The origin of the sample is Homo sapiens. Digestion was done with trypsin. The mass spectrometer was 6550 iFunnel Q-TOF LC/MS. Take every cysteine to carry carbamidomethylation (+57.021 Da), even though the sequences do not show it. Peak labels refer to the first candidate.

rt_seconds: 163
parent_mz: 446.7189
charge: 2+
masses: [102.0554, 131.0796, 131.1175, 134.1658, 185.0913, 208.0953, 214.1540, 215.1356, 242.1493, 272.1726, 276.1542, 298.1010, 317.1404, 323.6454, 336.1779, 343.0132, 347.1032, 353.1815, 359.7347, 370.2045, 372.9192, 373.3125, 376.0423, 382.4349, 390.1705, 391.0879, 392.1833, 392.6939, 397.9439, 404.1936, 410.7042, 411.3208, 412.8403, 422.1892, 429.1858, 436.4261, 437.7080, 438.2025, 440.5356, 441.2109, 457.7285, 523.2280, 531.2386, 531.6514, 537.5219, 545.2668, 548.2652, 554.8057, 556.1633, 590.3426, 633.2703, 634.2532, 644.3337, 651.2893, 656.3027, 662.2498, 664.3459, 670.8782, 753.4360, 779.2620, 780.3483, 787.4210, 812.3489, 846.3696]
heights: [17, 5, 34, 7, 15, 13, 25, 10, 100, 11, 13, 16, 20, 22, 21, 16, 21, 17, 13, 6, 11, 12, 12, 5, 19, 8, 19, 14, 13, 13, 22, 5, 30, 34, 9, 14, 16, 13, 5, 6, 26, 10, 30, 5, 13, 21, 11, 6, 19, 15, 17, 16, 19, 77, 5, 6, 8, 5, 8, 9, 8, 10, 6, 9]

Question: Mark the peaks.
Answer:
422.1892  y3 +SCR
523.2280  y4 +T
651.2893  y5 +Q
390.1705  y6(2+) +Q
242.1493  b2 +LQ
370.2045  b3 +Q
633.2703  y5-18
634.2532  y5-17
317.1404  y5-18(2+)
353.1815  b3-17
214.1540  a2
437.7080  p-18(2+)
438.2025  p-17(2+)

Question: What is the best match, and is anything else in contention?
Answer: LQQTSCR
P(correct): 0.90
Competing matches: none close